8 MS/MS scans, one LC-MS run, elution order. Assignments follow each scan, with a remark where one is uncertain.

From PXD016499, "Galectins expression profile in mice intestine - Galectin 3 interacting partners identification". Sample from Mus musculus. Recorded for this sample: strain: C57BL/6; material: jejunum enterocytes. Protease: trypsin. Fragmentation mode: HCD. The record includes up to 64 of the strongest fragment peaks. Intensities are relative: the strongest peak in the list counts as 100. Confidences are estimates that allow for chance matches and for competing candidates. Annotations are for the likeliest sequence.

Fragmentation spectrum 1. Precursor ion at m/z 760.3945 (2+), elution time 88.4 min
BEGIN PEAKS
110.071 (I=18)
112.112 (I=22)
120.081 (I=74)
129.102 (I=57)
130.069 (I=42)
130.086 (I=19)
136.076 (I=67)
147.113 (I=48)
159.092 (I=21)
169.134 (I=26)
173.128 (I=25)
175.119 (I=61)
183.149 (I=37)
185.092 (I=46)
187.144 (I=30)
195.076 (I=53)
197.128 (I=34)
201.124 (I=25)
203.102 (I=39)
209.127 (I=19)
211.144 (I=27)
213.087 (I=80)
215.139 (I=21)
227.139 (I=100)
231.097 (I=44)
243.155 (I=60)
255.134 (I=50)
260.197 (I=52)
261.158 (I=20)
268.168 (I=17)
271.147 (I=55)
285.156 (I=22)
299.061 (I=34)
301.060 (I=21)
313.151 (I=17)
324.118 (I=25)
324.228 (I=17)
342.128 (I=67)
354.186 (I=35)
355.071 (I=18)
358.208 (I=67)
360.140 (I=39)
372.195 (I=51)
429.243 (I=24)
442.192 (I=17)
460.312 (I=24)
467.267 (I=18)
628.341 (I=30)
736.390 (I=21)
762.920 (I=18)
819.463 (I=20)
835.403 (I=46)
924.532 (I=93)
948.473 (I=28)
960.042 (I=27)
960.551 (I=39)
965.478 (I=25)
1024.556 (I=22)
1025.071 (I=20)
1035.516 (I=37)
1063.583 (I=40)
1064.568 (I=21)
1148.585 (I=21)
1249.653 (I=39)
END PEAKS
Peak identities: 358.208: y3, 136.076: immonium Y, 243.155: a2, 129.102: y1-H2O, 271.147: b2, 372.195: b3, 147.113: y1, 835.403: y8, 1249.653: y12, 1035.516: y10, 354.186: b3-H2O, 948.473: y9, 429.243: y4, 112.112: a1, 1148.585: y11, 261.158: y2, 130.086: y1-NH3, 467.267: b4-H2O
Leading candidate: [Delta:H(2)C(2)]-IMTISIGEGYAPNK
Chance of being right: 85%
Cleavages seen: 9 of 13; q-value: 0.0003

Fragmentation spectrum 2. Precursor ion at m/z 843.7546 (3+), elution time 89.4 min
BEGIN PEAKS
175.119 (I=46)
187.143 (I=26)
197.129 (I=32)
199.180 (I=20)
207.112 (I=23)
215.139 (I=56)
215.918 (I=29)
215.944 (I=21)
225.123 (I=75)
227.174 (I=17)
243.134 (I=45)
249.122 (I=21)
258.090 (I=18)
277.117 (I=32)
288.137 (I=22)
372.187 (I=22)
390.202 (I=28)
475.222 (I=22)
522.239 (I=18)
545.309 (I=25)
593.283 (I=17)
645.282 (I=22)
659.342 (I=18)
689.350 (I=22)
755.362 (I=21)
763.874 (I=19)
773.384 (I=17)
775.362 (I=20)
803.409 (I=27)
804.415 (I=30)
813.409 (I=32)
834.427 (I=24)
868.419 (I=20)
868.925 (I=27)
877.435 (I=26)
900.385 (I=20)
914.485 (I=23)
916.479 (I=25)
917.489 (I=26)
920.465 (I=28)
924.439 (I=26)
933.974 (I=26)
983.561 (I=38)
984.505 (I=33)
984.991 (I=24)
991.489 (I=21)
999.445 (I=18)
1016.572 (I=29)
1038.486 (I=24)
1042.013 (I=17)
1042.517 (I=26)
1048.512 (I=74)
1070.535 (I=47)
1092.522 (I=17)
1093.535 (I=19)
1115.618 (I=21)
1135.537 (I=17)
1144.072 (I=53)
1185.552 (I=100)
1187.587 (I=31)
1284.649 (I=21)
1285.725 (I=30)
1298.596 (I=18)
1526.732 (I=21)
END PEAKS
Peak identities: 225.123: b2-H2O, 1048.512: y11, 215.139: a2, 1144.072: y22^2, 1070.535: y21^2, 175.119: y1, 243.134: b2, 984.505: y19^2, 813.409: y16^2, 1187.587: y23^2, 804.415: y16-H2O^2, 920.465: y9, 390.202: b3, 868.925: y17-NH3^2, 1042.517: y20^2 M+1, 877.435: y17^2, 933.974: y18^2, 475.222: y5, 372.187: b3-H2O, 645.282: b6-H2O, 1526.732: y15, 1284.649: y13, 755.362: y15-NH3^2, 991.489: y10, 868.419: y17-H2O^2, 763.874: y15^2, 659.342: y7, 593.283: y12^2, 773.384: y8, 1135.537: y22-NH3^2, 1042.013: y20^2
Leading candidate: [Acetyl]-LSFGDTLQVQNVHGAFNALGGADR
Chance of being right: 85%
Cleavages seen: 18 of 23; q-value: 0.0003

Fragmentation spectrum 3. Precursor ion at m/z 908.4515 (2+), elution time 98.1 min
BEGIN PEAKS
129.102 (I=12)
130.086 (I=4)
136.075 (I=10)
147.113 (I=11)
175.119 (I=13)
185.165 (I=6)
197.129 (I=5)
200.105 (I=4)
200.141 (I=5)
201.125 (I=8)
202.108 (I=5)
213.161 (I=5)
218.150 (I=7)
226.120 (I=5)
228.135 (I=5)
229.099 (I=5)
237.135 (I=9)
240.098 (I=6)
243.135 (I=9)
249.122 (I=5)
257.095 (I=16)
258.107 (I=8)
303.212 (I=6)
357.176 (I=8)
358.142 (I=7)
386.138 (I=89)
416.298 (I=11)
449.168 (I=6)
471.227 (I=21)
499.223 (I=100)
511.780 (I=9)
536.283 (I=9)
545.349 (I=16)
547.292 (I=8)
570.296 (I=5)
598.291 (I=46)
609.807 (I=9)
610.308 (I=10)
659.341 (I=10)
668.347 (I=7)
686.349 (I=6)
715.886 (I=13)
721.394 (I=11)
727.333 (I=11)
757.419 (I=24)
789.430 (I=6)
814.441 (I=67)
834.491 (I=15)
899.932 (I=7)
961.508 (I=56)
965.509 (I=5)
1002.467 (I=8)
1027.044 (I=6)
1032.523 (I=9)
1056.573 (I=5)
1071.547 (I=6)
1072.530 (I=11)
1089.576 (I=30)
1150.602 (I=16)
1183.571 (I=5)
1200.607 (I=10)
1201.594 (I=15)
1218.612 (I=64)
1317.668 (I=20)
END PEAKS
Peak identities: 499.223: b4, 386.138: b3, 814.441: y7, 1218.612: y10, 961.508: y8, 598.291: b5, 1089.576: y9, 757.419: y6, 471.227: a4, 1317.668: y11, 257.095: b2, 1201.594: y10-NH3, 715.886: y12^2, 129.102: y1-H2O, 727.333: b6, 1072.530: y9-NH3, 416.298: y3, 147.113: y1, 1200.607: y10-H2O, 659.341: y11^2, 610.308: y10^2 M+1, 536.283: y9-H2O^2, 609.807: y10^2, 243.135: internal LE, 258.107: internal EQ, 357.176: internal VEQ, 1002.467: b8, 358.142: a3, 899.932: prec-NH3^2, 185.165: internal LV-CO, 1071.547: y9-H2O, 240.098: internal EQ-H2O, 303.212: y2, 229.099: a2, 570.296: a5, 213.161: internal LV, 130.086: y1-NH3
Leading candidate: C[Pyro-carbamidomethyl]LELVEQFGPDELRK
Chance of being right: 75%

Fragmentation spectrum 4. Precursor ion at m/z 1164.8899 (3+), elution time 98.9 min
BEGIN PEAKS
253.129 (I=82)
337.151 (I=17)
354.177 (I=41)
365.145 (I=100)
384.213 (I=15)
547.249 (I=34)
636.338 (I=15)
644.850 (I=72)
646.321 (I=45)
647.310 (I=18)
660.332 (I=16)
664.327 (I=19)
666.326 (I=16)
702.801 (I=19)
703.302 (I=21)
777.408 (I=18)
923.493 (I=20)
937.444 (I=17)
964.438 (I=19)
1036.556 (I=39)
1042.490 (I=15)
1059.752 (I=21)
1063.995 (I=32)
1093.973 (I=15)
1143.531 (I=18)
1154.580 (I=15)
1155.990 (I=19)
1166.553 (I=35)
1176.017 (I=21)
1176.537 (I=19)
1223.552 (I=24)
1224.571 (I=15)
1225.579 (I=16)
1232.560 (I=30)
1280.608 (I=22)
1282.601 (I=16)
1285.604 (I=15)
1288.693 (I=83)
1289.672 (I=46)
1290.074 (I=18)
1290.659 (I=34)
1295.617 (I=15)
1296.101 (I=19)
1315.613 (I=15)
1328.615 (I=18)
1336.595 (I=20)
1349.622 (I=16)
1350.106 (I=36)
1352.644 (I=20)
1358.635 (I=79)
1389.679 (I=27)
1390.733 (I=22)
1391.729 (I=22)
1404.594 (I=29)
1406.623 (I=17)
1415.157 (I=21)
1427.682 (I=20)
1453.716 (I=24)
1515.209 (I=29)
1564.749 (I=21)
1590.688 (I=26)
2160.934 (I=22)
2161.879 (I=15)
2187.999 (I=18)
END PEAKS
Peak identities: 365.145: b3, 1288.693: y11, 253.129: y2, 1358.635: y23^2, 644.850: y11^2, 646.321: b6-H2O, 1350.106: y23-NH3^2, 1515.209: y26^2, 1404.594: b12, 1590.688: b13, 1415.157: y24^2, 1564.749: y27^2, 664.327: b6, 647.310: b6-NH3, 777.408: b7, 337.151: a3, 1349.622: y23-H2O^2, 636.338: y11-NH3^2
Leading candidate: SNYVSLLPDVYDWPESSLTPPQITEEKLPH with a calcium ion in place of two protons (+37.947 Da) (unlocalised)
Chance of being right: 40%

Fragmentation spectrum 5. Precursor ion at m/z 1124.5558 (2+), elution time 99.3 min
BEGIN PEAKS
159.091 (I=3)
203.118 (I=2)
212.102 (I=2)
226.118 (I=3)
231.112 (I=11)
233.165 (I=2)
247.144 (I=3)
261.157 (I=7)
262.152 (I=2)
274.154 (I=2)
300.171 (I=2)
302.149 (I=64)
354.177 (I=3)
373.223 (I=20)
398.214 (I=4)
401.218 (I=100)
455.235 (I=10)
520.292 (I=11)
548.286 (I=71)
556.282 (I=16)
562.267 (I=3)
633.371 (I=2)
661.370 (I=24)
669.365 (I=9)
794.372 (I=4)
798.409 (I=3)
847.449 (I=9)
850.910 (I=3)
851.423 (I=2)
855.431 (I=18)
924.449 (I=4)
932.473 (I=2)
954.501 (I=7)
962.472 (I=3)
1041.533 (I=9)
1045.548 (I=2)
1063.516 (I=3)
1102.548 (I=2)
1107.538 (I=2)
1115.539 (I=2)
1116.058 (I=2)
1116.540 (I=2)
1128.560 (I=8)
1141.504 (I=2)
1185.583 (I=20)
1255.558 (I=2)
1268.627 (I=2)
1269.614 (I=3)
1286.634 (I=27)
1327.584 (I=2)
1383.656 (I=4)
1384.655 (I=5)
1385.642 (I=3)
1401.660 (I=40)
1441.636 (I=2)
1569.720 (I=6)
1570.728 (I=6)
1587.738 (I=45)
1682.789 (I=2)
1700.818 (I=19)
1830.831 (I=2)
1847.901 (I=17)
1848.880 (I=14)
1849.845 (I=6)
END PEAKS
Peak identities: 401.218: b4, 548.286: b5, 302.149: b3, 1587.738: y15, 1401.660: y14, 1286.634: y13, 661.370: b6, 1185.583: y12, 373.223: a4, 1700.818: y16, 855.431: y8, 1847.901: y17, 556.282: y5, 231.112: b2, 520.292: a5, 455.235: y4, 669.365: y6, 847.449: b7, 1041.533: y10, 1128.560: y11, 261.157: y2, 954.501: y9, 1570.728: y15-H2O M+1, 1569.720: y15-H2O, 1384.655: y14-H2O M+1, 1383.656: y14-H2O, 398.214: y3, 924.449: y17^2, 794.372: y15^2, 798.409: y7, 159.091: immonium W, 962.472: b8, 850.910: y16^2, 1063.516: b9, 247.144: internal VF, 1269.614: y13-NH3, 562.267: internal FLWD, 1268.627: y13-H2O, 203.118: a2, 633.371: a6, 300.171: internal LW, 274.154: a3, 1115.539: prec-H2O^2
Leading candidate: [Delta:H(2)C(2)]-FGAVFLWDTGSSVGEITGHNK
Chance of being right: 90%
Cleavages seen: 18 of 20; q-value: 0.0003

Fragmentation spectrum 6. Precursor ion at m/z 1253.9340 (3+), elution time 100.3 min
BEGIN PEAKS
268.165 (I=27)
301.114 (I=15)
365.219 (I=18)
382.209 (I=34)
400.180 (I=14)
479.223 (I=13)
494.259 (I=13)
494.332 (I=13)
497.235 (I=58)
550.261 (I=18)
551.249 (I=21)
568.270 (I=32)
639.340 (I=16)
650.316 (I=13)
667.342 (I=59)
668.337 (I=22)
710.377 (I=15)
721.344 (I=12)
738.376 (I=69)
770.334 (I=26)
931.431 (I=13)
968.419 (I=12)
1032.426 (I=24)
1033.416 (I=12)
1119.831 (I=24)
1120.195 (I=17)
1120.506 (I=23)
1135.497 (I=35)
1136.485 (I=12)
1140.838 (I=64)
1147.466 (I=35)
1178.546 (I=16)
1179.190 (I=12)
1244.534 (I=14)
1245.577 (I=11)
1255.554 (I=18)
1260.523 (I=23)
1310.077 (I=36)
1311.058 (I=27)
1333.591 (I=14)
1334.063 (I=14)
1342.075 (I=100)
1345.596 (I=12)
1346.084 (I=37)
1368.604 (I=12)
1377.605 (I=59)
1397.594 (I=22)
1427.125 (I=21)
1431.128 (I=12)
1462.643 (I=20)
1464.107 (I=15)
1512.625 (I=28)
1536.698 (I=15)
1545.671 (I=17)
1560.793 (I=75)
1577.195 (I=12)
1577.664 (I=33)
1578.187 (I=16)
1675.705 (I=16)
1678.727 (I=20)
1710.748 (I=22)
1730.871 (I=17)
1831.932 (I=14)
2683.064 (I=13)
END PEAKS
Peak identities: 1342.075: y22^2, 1140.838: y30^3, 1377.605: y23^2, 497.235: internal PGIND, 1310.077: y22-CH4SO^2, 1147.466: y9, 382.209: internal PGIN, 568.270: internal PGINDA, 1512.625: y12, 268.165: internal IPG, 770.334: y6, 1032.426: y8, 1260.523: y10, 1710.748: y30^2, 1397.594: y11, 1427.125: y24^2, 1462.643: y25^2, 365.219: y3, 1730.871: b17-NH3, 1675.705: y13, 301.114: internal NDA, 400.180: internal GIND, 1333.591: y22-NH3^2, 494.332: b5, 494.259: y4, 1345.596: y23-CH4SO^2, 1577.195: y27^2, 1368.604: y23-H2O^2
Leading candidate: ILIPGINDAVAPVTDEEH[Oxidation]ALYDHIDFDM[Oxidation]EEFAK
Chance of being right: 65%
Alternative assignments: ILIPGINDAVAP[Oxidation]VTDEEHALYDHIDFDM[Oxidation]EEFAK (10%)
The fragments leave the site open.

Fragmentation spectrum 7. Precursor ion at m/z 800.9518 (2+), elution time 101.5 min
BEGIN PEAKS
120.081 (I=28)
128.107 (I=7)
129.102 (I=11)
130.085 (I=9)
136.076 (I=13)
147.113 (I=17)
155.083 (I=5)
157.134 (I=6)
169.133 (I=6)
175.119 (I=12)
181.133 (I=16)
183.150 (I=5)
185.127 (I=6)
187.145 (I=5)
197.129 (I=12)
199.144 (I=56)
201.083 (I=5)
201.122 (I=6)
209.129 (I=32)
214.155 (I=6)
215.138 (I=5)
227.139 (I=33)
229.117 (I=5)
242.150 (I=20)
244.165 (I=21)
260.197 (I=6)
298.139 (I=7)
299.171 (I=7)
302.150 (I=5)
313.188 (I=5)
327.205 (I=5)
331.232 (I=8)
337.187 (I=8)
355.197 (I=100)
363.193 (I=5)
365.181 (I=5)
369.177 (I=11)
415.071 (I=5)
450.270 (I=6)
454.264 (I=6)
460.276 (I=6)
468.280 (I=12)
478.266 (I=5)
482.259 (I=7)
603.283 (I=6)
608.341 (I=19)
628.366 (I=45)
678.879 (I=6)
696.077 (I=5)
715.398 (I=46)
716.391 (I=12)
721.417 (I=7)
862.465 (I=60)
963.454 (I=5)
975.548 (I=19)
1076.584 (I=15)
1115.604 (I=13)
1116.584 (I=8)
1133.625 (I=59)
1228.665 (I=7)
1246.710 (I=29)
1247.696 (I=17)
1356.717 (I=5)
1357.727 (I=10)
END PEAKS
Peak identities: 355.197: b3, 862.465: y8, 1133.625: y11, 199.144: a2, 715.398: y7, 628.366: y6, 227.139: b2, 209.129: b2-H2O, 1246.710: y12, 120.081: immonium F, 242.150: internal LQ, 608.341: b6-H2O, 975.548: y9, 147.113: y1, 1115.604: y11-H2O, 468.280: b4, 197.129: internal TL-H2O, 369.177: internal PAEA, 129.102: y1-H2O, 1357.727: y13-NH3, 130.085: y1-NH3, 331.232: y3, 337.187: b3-H2O, 1116.584: y11-NH3, 299.171: internal QLG, 721.417: b7-H2O, 298.139: internal PAE, 482.259: internal PAEAL, 260.197: y2, 157.134: internal AL-CO, 185.127: internal AL, 460.276: y4, 450.270: b4-H2O, 678.879: y13-H2O^2, 214.155: internal LQ-CO, 187.145: internal TL-CO, 327.205: a3, 215.138: internal TL
Leading candidate: [Acetyl]-ALQLGTLFSPAEALK
Chance of being right: 65%

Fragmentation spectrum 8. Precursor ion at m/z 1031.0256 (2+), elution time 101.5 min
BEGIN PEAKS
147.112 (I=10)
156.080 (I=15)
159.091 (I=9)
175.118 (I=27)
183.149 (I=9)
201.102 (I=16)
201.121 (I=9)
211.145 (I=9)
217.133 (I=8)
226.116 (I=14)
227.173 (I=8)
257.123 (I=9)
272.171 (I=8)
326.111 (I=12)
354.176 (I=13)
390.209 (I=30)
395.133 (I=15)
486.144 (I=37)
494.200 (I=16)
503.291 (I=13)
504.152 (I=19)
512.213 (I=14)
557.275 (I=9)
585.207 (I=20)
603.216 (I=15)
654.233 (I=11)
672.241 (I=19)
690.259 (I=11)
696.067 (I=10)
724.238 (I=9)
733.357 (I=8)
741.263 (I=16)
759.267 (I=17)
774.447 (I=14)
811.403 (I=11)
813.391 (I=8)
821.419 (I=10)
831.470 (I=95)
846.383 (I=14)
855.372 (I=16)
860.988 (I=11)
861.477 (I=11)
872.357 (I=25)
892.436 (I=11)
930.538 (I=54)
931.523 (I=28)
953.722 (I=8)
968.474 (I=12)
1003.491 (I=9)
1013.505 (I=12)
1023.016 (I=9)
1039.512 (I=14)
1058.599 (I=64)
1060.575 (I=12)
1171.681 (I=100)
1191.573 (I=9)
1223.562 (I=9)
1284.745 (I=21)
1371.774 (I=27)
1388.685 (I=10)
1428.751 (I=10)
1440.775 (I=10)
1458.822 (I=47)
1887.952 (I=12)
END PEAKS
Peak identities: 1171.681: y12, 831.470: y9, 1058.599: y11, 930.538: y10, 1458.822: y15, 486.144: b3-H2O, 390.209: y4, 175.118: y1, 1371.774: y14, 872.357: b7-H2O, 1284.745: y13, 585.207: b4-H2O, 504.152: b3, 672.241: b5-H2O, 759.267: b6-H2O, 201.102: a1, 603.216: b4, 774.447: y8, 503.291: y5, 326.111: b2-H2O, 690.259: b5, 159.091: immonium W, 201.121: internal SI, 227.173: internal IL
Leading candidate: [Acetyl]-WDC[Carbamidomethyl]VSSILQVGGTIIGSAR
Chance of being right: 85%
Cleavages seen: 12 of 18; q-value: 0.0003